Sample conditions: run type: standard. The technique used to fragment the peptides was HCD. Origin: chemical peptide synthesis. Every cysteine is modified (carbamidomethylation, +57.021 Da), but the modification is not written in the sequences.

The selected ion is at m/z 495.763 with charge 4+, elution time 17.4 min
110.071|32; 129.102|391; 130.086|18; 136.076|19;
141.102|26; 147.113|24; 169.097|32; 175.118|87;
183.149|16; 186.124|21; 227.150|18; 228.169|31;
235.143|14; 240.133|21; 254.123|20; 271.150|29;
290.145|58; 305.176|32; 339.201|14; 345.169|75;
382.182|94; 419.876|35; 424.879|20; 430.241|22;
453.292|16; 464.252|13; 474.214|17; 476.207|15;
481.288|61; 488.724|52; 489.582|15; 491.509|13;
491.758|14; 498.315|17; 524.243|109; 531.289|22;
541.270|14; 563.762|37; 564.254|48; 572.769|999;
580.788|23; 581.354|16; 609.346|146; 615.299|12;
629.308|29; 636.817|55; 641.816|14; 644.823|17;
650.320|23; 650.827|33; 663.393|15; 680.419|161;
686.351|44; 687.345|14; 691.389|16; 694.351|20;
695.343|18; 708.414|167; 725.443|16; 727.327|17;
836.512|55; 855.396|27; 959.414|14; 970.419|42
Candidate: NRPIQVKPAASEGRGEDR [very high]
Mods: none; Theoretical neutral mass: 1979.0297 Da; Matched intensity: 71%; Bond coverage: 11 of 17; Precursor neutral mass: 1979.023 Da; Order not fixed by the main ion series: N1-R2, P3-I4, A10-E12, G13-R14, G15-E16
Interpreted peaks: 141.102 [int(PA-CO)] | 169.097 [int(PA)] | 175.118 [y1] | 228.169 [int(VK)] | 240.133 [int(PAA)] | 254.123 [b2-NH3] | 271.150 [b2] | 290.145 [y2] | 305.176 [b5++] | 339.201 [int(PIQ)] | 345.169 [y6++] | 382.182 [y11+++] | 424.879 [y12+++] | 453.292 [a4] | 476.207 [y4] | 481.288 [b4] | 488.724 [y9++] | 491.509 [precursor-NH3++++] | 491.758 [precursor-NH3++++ M+1] | 524.243 [y10++] | 563.762 [y11-H2O++] | 564.254 [y11-NH3++] | 572.769 [y11++] | 581.354 [a5] | 609.346 [b5] | 636.817 [y12++] | 680.419 [a6] | 686.351 [y13++] | 691.389 [b6-NH3] | 708.414 [b6] | 836.512 [b7] | 959.414 [y9-NH3]